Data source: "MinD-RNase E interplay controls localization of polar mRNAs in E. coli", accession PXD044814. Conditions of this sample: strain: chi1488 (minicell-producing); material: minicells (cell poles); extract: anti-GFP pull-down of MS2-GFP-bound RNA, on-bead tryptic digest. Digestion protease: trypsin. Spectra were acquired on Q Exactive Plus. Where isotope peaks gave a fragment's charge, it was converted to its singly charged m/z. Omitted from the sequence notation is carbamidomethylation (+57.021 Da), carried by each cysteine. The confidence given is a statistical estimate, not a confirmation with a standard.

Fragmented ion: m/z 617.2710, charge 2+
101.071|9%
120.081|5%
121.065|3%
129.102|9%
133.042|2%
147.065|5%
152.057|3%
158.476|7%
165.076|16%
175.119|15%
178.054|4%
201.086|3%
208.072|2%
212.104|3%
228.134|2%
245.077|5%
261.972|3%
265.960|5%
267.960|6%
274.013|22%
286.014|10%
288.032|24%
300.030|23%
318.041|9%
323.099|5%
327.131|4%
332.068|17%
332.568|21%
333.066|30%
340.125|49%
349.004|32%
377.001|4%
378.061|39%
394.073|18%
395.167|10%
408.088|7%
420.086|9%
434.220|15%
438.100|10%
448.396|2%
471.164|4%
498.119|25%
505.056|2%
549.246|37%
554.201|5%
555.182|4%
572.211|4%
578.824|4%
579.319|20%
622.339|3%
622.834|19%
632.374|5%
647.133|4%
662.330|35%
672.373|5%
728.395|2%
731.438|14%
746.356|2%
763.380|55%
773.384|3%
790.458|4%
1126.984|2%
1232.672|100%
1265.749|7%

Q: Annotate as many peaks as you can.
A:
| m/z | ion |
|---|---|
| 101.071 | imm. Q |
| 175.119 | y1 |
| 208.072 | b2-H2O |
| 323.099 | b3-NH3 |
| 340.125 | b3 |
| 434.220 | y3 |
| 471.164 | b4 |
| 549.246 | y4 |
| 554.201 | b5-H2O |
| 555.182 | b5-NH3 |
| 572.211 | b5 |
| 662.330 | y5 |
| 746.356 | y6-NH3 |
| 763.380 | y6 |

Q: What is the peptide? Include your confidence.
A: (pyro)-QNNMTLDQMR
Probability: 0.99

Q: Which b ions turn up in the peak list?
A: b3, b4 and b5.

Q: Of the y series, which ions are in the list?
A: y1, y3, y4, y5 and y6.